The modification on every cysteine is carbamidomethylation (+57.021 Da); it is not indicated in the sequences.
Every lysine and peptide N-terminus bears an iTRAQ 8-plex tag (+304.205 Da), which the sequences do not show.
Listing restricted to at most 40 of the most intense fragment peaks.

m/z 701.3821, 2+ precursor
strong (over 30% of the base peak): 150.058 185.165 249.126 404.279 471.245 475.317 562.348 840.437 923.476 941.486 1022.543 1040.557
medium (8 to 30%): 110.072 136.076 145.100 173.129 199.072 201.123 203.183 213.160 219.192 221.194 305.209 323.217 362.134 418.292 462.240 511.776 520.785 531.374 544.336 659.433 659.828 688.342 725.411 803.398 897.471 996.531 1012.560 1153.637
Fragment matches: imm Y at 136.08; y1+ at 150.06; internal TV-CO at 173.13; internal VL-CO at 185.17; internal TV at 201.12; internal VL at 213.16; y2+ at 249.13; b1+ at 404.28; b2+ at 475.32; b3-H2O+ at 544.34; b3+ at 562.35; b4+ at 725.41; b5+ at 840.44; b6-H2O+ at 923.48; b6+ at 941.49; a7+ at 1012.56; b7-H2O+ at 1022.54; b7+ at 1040.56; b8+ at 1153.64
Best candidate: VASYDTVLVM
Est. probability: 99%
PTMs: only the fixed ones
Mass error: -2.3 ppm
Explained intensity: 68%
Protein: Protein disulfide-isomerase (C7M84_004883, A0A423TJ95)
Residues: 33-42
Species: Penaeus vannamei
Precursor neutral mass: 1400.750 Da
Specificity: one end was not made by the enzyme
Order not shown by the fragments: none

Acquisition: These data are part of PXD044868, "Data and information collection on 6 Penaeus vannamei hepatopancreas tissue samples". The sample was taken from Penaeus vannamei. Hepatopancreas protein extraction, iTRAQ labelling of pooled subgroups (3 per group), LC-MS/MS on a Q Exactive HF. Conditions of this sample: material: hepatopancreas; treatment: white spot syndrome virus infection; time: 12 h post infection. The digestion used trypsin. Instrument for these spectra: Q Exactive HF.